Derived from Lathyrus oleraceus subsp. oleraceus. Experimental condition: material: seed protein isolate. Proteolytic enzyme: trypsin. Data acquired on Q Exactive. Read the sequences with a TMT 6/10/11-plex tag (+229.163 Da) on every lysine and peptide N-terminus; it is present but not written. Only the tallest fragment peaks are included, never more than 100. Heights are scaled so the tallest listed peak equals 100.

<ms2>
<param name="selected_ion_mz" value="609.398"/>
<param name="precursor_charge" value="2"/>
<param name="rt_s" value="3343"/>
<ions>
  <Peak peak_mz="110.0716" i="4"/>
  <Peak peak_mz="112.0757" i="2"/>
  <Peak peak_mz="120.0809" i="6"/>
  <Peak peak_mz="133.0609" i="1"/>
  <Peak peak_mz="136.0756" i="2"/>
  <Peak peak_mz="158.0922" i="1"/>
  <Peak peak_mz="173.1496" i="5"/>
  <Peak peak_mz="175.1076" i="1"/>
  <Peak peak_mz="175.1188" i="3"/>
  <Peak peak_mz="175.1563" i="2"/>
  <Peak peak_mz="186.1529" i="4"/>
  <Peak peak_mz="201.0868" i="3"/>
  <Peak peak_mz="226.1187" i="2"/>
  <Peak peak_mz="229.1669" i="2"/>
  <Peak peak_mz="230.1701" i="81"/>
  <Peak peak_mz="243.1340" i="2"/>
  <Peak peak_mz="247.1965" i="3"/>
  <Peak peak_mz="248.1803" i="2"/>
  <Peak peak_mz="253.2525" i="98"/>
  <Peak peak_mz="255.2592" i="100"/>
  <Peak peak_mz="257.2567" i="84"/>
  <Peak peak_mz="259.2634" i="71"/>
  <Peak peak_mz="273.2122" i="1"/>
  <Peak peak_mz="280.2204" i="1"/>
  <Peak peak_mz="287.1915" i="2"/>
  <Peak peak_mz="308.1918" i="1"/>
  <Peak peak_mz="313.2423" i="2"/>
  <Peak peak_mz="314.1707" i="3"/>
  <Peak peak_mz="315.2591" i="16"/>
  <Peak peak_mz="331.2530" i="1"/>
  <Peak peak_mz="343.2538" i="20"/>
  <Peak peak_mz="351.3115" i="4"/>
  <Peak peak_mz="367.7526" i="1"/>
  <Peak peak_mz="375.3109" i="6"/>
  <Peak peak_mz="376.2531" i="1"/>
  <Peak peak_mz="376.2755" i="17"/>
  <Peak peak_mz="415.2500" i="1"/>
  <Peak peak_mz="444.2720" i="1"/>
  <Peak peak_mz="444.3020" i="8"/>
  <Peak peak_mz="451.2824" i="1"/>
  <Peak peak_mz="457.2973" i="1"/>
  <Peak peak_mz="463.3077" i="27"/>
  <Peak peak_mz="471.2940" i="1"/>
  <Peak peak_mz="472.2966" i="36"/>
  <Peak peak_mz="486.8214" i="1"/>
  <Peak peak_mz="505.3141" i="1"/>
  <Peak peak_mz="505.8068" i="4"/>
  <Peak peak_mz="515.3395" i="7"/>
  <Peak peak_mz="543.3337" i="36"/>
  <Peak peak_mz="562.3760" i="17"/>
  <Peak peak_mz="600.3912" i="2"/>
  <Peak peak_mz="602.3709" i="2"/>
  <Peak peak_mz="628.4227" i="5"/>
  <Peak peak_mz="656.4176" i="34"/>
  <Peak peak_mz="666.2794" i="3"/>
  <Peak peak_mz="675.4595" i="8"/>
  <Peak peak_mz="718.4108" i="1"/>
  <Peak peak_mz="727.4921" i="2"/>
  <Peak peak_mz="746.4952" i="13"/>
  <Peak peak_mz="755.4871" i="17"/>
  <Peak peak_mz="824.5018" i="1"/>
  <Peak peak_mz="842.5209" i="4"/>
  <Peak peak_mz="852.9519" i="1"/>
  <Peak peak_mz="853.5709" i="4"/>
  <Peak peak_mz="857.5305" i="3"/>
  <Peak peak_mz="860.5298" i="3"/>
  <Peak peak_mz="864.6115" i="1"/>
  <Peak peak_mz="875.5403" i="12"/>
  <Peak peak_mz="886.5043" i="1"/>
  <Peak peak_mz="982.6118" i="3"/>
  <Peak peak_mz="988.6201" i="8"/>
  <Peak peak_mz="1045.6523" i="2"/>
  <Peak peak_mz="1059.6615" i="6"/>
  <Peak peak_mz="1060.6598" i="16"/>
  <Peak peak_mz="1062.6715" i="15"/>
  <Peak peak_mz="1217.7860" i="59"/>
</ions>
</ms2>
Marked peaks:
230.1701 → cleaved tag
314.1707 → int(EAL)
315.2591 → a(1)
343.2538 → b(1)
376.2755 → y(1)
444.3020 → a(2)
463.3077 → y(2)
472.2966 → b(2)
515.3395 → a(3)
543.3337 → b(3)
562.3760 → y(3)
600.3912 → p-H2O^2
628.4227 → a(4)
656.4176 → b(4)
675.4595 → y(4)
727.4921 → a(5)
746.4952 → y(5)
755.4871 → b(5)
824.5018 → b(6)-H2O
842.5209 → b(6)
857.5305 → y(6)-H2O
875.5403 → y(6)
1217.7860 → p
Peptide call: LEALVSK [0.99]
Modifications: only the fixed ones; Molecular formula: C50[13C]8H102N10[15N]2O15; Theoretical neutral mass: 1216.7797 Da; Bonds covered: 6 of 6; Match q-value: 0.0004; Stretches of unproven order: none